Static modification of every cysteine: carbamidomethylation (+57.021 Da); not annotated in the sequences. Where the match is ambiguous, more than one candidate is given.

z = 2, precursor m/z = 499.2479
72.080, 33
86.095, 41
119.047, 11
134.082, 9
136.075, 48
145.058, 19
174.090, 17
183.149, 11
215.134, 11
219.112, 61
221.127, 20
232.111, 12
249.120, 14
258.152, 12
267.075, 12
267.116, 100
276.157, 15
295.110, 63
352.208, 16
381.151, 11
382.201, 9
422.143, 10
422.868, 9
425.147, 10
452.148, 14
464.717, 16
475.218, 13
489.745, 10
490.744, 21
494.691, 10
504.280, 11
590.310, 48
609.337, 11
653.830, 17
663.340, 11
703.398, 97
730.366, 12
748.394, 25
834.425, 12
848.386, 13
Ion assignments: 267.116 [a2+], 703.398 [y7+], 295.110 [b2+], 136.075 [immonium Y], 590.310 [y6+], 86.095 [immonium L/I], 72.080 [immonium V], 490.744 [precursor-NH3++], 352.208 [y7++], 276.157 [y2+], 834.425 [y8+]
Sequence: YMLGSVAEK
How sure: 90%
PTMs: none | Formula: C44H72N10O14S | Monoisotopic mass: 996.4950 Da | Error: -13.8 ppm | Bond coverage: 4 of 8 | Source protein: Universal stress protein (uspA, I3R6M7) | Protein positions: 266-274 | Protein's organism: Haloferax mediterranei | Order not shown by the fragments: G4-A7, E8-K9

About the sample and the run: Organism of origin: Haloferax mediterranei ATCC 33500. Sample details: strain: R-4 (ATCC 33500); material: membrane fraction (detergent micelles); genotype: wild type; treatment: anaerobic with 50 mM nitrate (denitrifying); time: 6 days anaerobic incubation; medium: 20% salt water with 0.5% yeast extract; extract: Triton X-100 solubilised membrane proteins; method: reversed-phase peptide LC, positive ESI QTOF, Auto MS/MS. Enzyme: trypsin. MS/MS fragmentation: CID.